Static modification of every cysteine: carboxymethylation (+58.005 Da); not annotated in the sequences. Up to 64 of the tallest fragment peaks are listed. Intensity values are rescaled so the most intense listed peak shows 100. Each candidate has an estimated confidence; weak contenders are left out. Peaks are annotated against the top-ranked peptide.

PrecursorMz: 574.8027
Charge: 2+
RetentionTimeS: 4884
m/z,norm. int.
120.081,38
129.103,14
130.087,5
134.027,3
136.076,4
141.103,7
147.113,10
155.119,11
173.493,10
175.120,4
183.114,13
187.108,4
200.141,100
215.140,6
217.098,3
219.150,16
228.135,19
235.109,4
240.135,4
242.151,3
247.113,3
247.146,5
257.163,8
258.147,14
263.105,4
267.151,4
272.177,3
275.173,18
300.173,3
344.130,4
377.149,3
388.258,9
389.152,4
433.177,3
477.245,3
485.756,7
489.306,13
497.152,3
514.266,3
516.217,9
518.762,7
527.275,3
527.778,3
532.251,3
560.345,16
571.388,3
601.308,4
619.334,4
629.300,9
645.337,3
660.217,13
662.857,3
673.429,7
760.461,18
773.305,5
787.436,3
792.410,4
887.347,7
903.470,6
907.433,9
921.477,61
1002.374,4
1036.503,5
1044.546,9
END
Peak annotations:
147.113,y1
275.173,y2
388.258,y3
489.306,y4
560.345,y5
673.429,y6
760.461,y7
921.477,y8
228.135,b2
389.152,b3
129.103,y1-H2O
130.087,y1-NH3
257.163,y2-H2O
258.147,y2-NH3
903.470,y8-H2O
200.141,a2
215.140,int TI
242.151,int IQ
433.177,int CSLA
First choice: NICSLATIQK
Certainty: near certain
Modified residues: only the fixed ones
Elemental formula: C48H85N13O17S
Calculated monoisotopic mass: 1147.5907 Da
Mass error: +0.1 ppm
Intensity explained: 55%
Bonds covered: 8 of 9
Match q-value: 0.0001
Neutral mass: 1147.591 Da
Order not fixed by the main ion series: N1-I2
Probable second peptide in the scan: LEDFLDNQR (2+, m/z 575.28): y1 175.120, y4 532.251, y5 645.337, y6 792.410, y7 907.433

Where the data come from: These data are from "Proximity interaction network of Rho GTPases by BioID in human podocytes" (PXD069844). Organism(s): Homo sapiens. Conditions of this sample: material: immortalized podocytes, streptavidin pulldown; treatment: BioID bait Rac1; genotype: nucleotide-free mutant. The digest was prepared with trypsin. Analysis was carried out on Orbitrap Fusion.